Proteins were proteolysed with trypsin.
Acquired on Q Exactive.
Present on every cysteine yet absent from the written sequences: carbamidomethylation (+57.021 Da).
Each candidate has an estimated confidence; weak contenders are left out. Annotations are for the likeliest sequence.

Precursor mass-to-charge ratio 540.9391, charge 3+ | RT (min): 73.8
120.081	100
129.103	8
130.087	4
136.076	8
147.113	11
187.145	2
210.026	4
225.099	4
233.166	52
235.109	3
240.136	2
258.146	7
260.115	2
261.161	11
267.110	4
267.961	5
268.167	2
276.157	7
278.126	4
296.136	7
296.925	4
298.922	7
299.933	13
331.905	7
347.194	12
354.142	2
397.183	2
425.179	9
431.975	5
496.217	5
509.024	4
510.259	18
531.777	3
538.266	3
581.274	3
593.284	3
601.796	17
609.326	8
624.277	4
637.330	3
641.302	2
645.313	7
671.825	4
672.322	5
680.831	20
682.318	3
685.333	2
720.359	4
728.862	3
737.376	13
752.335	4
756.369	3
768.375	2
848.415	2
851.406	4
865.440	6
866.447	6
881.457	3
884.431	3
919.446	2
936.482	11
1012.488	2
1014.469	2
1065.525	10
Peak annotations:
120.081  immonium F
233.166  a2+
680.831  y12++
510.259  y4+
601.796  y10++
347.194  y3+
261.161  b2+
147.113  y1+
936.482  y8+
1065.525  y9+
425.179  ASHE internal
609.326  y5+
136.076  immonium Y
129.103  y1-H2O+
276.157  y2+
296.136  ASH internal
645.313  y11++
258.146  y2-H2O+
866.447  y7+ isotope
865.440  y7+
672.322  y12-NH3++
225.099  SH internal
130.087  y1-NH3+
267.110  HE internal
278.126  ASH-H2O internal
671.825  y12-H2O++
720.359  y6-NH3+
593.284  y10-NH3++
235.109  YA internal
756.369  b7+
884.431  b8+
728.862  y13-NH3++
848.415  y7-NH3+
354.142  SHE internal
1012.488  b9+
685.333  b6+
Matches:
  FLASHEAQQVYAEK, almost certain, 99%
Modified residues: none; Theoretical neutral mass: 1619.7944 Da; Bond coverage: 12 of 13; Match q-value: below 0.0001; Residues the ladder does not order: F1-L2